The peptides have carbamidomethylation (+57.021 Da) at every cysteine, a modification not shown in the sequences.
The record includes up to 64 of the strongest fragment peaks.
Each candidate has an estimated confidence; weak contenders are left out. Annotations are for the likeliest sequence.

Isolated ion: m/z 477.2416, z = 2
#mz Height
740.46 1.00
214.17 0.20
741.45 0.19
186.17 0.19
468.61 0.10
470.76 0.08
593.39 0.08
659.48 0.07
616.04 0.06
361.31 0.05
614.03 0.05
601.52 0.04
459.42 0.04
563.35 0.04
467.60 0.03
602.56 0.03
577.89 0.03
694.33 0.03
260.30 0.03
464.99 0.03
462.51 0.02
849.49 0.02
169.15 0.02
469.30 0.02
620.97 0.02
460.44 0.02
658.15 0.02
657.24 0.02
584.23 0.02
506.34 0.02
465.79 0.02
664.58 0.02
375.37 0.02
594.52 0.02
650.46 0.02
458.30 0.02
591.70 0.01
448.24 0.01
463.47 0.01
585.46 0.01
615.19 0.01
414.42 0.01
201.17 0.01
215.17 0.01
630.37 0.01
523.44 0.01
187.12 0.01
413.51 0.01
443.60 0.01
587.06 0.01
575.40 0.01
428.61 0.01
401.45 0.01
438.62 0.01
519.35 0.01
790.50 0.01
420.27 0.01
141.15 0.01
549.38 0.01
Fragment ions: 186.17 is a2, 214.17 is b2, 260.30 is y2, 361.31 is b3, 468.61 is precursor-H2O²⁺, 593.39 is y5, 594.52 is y5 13C, 694.33 is b6, 740.46 is y6, 741.45 is y6 13C
Proposed peptides:
  NVFSMDLK (firm)
PTMs: none
Precursor mass error: -0.2 ppm
Matched intensity: 64%
Bond coverage: 3 of 7
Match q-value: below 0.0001
Precursor neutral mass: 952.469 Da

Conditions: Sample origin: Magallana gigas. Sample details: material: gill mitochondria; extract: phosphoprotein-enriched mitochondrial proteins. The peptides come from proteins digested with trypsin. Fragment m/z values are accurate only to about 0.5.